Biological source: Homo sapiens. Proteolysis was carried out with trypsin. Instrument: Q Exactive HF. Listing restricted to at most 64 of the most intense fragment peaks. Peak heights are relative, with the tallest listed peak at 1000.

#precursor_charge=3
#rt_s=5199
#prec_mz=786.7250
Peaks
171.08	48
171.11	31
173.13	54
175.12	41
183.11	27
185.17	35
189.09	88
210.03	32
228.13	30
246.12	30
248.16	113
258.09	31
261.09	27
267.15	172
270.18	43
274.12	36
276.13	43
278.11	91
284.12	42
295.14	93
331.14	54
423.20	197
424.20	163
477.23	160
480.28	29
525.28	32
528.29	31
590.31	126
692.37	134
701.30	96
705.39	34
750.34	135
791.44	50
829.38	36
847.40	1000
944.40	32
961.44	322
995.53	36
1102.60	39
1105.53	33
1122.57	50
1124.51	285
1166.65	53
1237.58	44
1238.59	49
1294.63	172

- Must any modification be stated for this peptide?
  Yes. Mods: carbamidomethylation on C15.

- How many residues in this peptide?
  It contains 21 residues.

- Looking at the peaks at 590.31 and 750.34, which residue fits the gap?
  A gap of 160.03 fits cysteine (C) with carbamidomethylation, residue mass 160.03.

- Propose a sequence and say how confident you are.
  FFQVGLVSWGLYNPC[+57.0215]LGSADK
Probability correct: 0.99
Lower-ranked matches: none

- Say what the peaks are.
  171.11 [int. GL]; 228.13 [int. QV]; 246.12 [int. SW-CO]; 258.09 [int. PC[+57.0215]]; 267.15 [a2]; 270.18 [int. VGL]; 274.12 [int. SW]; 276.13 [int. FQ]; 278.11 [int. YN]; 295.14 [b2]; 331.14 [int. SWG]; 423.20 [b3]; 424.20 [y8^2]; 477.23 [y5]; 590.31 [y6]; 692.37 [b6]; 750.34 [y7]; 791.44 [b7]; 829.38 [y8-H2O]; 847.40 [y8]; 944.40 [y9-NH3]; 961.44 [y9]; 1124.51 [y10]; 1237.58 [y11]; 1294.63 [y12]

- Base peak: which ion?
  Peak at m/z 847.40, assigned y8: the last 8 residues (PCLGSADK), charge 1+.

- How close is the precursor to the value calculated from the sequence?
  The calculated m/z is 786.7244, so the error is +0.7 ppm.

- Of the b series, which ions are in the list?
  b2, b3, b6 and b7.

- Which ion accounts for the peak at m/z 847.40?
  The signal at m/z 847.40 corresponds to y8, namely the last 8 residues (PCLGSADK), charge 1+.